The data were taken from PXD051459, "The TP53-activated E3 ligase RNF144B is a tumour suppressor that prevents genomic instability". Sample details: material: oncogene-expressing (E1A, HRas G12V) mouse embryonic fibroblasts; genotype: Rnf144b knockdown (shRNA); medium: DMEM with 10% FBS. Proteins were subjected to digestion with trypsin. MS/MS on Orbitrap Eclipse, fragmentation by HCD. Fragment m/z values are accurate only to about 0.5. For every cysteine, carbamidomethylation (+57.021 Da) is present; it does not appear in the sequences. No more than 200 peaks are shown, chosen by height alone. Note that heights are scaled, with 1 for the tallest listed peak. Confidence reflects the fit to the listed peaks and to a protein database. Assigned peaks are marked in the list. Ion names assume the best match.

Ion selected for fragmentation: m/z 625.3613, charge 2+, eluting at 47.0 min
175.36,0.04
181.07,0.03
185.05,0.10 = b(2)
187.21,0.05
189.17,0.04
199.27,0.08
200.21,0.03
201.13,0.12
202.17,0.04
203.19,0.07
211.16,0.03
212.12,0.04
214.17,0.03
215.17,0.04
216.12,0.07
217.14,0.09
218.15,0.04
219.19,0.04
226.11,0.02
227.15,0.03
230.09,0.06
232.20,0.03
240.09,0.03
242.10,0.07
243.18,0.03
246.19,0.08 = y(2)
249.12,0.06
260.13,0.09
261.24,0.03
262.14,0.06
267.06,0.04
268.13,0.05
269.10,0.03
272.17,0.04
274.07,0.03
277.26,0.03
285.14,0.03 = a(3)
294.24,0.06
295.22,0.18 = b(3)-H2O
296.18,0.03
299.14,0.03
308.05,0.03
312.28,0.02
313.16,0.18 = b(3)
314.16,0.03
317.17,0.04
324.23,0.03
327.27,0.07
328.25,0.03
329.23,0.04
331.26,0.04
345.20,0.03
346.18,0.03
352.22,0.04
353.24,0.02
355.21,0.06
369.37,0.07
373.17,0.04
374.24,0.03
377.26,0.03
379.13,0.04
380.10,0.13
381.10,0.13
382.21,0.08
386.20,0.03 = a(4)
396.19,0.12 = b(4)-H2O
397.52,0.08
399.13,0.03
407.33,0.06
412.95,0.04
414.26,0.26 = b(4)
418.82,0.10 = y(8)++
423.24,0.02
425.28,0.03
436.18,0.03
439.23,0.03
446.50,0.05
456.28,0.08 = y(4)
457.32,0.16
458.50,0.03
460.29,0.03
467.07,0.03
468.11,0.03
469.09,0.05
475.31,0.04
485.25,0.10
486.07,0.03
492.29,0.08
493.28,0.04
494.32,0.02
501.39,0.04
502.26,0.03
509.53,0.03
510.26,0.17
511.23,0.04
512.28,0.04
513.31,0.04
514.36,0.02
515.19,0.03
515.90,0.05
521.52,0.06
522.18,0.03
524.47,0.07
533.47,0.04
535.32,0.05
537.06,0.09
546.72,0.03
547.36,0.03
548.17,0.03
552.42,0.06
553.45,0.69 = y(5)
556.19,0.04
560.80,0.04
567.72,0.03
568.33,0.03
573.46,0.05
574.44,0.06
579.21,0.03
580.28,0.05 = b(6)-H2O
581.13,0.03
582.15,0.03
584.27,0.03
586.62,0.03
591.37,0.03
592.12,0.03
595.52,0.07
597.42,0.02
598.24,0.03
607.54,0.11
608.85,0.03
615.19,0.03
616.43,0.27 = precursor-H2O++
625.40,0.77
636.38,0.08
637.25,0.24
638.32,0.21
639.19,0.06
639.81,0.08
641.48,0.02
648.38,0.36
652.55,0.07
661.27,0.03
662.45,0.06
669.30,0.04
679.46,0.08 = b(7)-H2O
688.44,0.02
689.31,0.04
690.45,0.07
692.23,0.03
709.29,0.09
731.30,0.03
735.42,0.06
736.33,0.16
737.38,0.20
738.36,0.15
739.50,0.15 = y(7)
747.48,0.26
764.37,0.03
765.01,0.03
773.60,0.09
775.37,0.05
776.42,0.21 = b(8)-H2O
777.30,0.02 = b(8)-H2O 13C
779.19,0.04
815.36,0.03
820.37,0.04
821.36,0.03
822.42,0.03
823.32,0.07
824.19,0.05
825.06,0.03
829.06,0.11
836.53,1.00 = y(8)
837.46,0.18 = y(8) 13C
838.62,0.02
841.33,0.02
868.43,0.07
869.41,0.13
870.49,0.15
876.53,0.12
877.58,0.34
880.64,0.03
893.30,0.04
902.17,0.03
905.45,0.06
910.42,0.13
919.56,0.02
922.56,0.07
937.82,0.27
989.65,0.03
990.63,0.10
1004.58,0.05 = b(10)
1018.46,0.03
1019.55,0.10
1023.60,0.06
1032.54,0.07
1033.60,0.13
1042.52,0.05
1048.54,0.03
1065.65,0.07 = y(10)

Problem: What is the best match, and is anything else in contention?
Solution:
- PSQTPSVPPLVK | 99%